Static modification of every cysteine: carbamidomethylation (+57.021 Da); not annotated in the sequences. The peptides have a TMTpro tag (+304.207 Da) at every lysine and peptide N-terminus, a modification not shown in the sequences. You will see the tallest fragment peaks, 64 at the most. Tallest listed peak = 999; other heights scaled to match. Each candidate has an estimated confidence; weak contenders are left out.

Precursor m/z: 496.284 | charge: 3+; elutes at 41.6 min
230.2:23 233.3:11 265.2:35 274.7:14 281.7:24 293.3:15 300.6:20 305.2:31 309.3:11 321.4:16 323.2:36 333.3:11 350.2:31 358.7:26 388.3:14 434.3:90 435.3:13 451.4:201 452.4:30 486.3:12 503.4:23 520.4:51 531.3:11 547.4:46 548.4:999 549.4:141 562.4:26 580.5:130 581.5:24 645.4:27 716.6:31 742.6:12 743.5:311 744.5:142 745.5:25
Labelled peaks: 548.4 [b2]; 743.5 [y3]; 451.4 [y1]; 549.4 [b2 iso1]; 580.5 [y2]; 434.3 [b1]; 520.4 [a2]; 452.4 [y1 iso1]; 645.4 [b3]; 562.4 [y2-18]; 581.5 [y2 iso1]; 435.3 [b1 iso1]
Proposed peptides: {"ENPVYEK": 0.99}
Modified residues: only the fixed ones
Elemental formula: C55[13C]14H109N11[15N]4O20
Calculated mass: 1485.8324 Da
Intensity explained: 77%
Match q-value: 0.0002
Organism: Homo sapiens
Precursor neutral mass: 1485.830 Da
Stretches of unproven order: none

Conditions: Sample source (organism): Homo sapiens. The enzyme used for digestion was trypsin. Instrument = Orbitrap Eclipse; fragmentation = HCD. Fragments were measured at unit resolution, so match them within 0.5 m/z.